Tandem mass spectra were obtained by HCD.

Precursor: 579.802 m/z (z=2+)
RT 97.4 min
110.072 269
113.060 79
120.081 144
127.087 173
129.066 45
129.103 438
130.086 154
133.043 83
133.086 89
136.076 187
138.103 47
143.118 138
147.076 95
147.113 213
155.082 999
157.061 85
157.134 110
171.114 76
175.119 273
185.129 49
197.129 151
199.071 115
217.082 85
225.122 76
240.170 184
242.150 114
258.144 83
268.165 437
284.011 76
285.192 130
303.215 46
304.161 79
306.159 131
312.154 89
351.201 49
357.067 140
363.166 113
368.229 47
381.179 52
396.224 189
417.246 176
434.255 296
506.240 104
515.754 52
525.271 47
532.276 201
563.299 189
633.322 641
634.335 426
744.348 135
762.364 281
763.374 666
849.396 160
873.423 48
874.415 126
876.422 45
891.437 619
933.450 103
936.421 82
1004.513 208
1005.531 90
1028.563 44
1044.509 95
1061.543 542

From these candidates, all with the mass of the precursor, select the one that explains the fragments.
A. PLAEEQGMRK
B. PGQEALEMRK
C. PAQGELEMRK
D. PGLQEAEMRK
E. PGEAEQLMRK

The answer is D, PGLQEAEMRK. Matches among the b and y ions: 4 for A, 7 for B, 5 for C, 13 for D and 6 for E.

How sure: near certain, 99%
Ions assigned: {"a2": 127.087, "y1-H2O": 129.103, "y1-NH3": 130.086, "int. GL-CO": 143.118, "y1": 147.113, "b2": 155.082, "int. GL": 171.114, "a3": 240.170, "int. LQ": 242.150, "b3": 268.165, "y2": 303.215, "a4": 368.229, "b4": 396.224, "y3": 434.255, "b5": 525.271, "y4": 563.299, "y5": 634.335, "y6": 763.374, "y7-H2O": 873.423, "y7-NH3": 874.415, "y7": 891.437, "y8": 1004.513, "y9-NH3": 1044.509, "y9": 1061.543}